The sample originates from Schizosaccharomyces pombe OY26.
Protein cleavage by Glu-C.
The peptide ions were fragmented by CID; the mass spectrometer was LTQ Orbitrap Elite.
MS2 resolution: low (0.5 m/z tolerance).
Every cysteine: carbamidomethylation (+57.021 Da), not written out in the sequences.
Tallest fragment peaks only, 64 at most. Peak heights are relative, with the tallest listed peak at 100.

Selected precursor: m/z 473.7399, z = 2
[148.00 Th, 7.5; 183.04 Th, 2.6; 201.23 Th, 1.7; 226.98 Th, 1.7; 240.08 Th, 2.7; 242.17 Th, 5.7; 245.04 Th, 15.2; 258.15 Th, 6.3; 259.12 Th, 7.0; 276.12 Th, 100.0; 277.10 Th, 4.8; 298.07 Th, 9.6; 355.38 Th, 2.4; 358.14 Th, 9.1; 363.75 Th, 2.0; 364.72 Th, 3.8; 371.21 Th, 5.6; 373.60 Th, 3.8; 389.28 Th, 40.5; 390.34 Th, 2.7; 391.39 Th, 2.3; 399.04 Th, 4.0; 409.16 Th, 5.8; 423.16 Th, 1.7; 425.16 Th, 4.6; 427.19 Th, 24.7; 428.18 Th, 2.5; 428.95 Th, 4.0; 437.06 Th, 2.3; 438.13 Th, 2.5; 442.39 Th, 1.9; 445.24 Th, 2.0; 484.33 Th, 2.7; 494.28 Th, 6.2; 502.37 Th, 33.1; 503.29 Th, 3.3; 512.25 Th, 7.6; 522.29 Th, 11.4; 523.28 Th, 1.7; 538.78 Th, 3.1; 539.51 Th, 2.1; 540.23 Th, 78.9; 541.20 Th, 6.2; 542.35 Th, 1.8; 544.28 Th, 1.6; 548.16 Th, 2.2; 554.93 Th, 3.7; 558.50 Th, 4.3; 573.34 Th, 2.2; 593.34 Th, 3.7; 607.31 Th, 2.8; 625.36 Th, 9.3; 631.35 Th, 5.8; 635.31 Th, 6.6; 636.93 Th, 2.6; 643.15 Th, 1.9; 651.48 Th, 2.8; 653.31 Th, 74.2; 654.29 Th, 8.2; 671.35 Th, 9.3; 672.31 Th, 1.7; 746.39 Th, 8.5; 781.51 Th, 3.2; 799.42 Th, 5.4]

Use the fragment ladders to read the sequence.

Given a precursor m/z of 473.7399 and a charge of 2+, the neutral mass equals 945.465 Da.

Here is the y series, read from the C-terminus and starting from water plus a proton (19.018):
y1 148.00: +128.98 = E
y2 276.12: +128.12 = K/Q
y3 389.28: +113.16 = L/I
y4 502.37: +113.09 = L/I
y5 631.35: +128.98 = E
y6 746.39: +115.04 = D
The gap from the last y ion to the whole peptide (MH+) is 200.08, which corresponds to a gap that fits A + E, or L/I + S, or T + V (order open)

b ladder as read from the N-terminus, with a proton (1.007) as the base:
b(n) 445.24: +444.23 = unidentified residues
b(n) 671.35: +226.11 = a gap that fits E + P, or L/I + L/I (order open)
Spacing between the final b ion and MH+ minus water: 257.11 = a gap that fits A + W, or C(+57.02) + P, or E + K/Q, or R + T (order open)

What the steps support is [200.08]DELL(K/Q)E; they leave the rest open. Read L as L or I.

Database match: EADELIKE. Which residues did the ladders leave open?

200.08 = EA (calculated 200.080)
The whole peptide comes to 945.465 Da, against 945.465 measured.

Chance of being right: 95%
Matched peaks: 276.12 -> y2, 540.23 -> b5-H2O, 653.31 -> b6-H2O, 389.28 -> y3, 502.37 -> y4, 427.19 -> b4-H2O, 298.07 -> b3-H2O, 671.35 -> b6, 746.39 -> y6, 654.29 -> b6-H2O+i, 148.00 -> y1, 259.12 -> y2-NH3, 258.15 -> y2-H2O, 541.20 -> b5-H2O+i, 631.35 -> y5, 371.21 -> y3-H2O, 503.29 -> y4+i, 484.33 -> y4-H2O, 390.34 -> y3+i, 183.04 -> b2-H2O, 428.18 -> b4-H2O+i, 445.24 -> b4, 672.31 -> b6+i